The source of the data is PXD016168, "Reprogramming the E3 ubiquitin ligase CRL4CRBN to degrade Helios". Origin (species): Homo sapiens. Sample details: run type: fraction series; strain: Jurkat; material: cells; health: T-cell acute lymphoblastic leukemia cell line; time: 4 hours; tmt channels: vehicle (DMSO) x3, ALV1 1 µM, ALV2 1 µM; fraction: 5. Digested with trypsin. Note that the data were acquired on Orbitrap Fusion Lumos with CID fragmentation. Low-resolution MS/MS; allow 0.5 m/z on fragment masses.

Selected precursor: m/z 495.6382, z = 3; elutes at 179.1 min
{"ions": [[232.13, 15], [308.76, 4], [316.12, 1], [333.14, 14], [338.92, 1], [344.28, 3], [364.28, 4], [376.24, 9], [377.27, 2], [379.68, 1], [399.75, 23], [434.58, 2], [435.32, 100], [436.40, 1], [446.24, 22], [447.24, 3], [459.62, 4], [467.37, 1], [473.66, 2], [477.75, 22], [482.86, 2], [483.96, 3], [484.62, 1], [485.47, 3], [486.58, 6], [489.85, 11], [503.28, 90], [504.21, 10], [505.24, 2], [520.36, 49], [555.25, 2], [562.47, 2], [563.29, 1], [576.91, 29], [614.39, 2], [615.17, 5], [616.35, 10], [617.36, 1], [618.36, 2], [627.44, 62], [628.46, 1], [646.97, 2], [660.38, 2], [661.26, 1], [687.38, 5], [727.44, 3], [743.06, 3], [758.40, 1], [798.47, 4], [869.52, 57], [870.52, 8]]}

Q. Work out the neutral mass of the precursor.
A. 1483.893 Da, where the mass equals 3 times (m/z − 1.00728).

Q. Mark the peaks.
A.
* 232.13 = y2
* 308.76 = y6^2+
* 333.14 = y3
* 344.28 = y7^2+
* 399.75 = b6^2+
* 435.32 = b7^2+
* 446.24 = y4
* 447.24 = y4 isotope
* 489.85 = precursor-18^3+
* 503.28 = y5
* 504.21 = y5 isotope
* 520.36 = b9^2+
* 576.91 = b10^2+
* 614.39 = b4
* 616.35 = y6
* 617.36 = y6 isotope
* 627.44 = b11^2+
* 687.38 = y7
* 727.44 = b5
* 758.40 = y8
* 798.47 = b6
* 869.52 = b7
* 870.52 = b7 isotope

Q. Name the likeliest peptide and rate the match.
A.
1) (+229.16)-GVIDLAALGITGR (prob. 0.99)

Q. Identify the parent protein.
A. Phosphoinositide 3-kinase regulatory subunit 4 (PIK3R4, Q99570), residues 817 to 829.

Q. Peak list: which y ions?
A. y2, y3, y4, y5, y6, y7 and y8.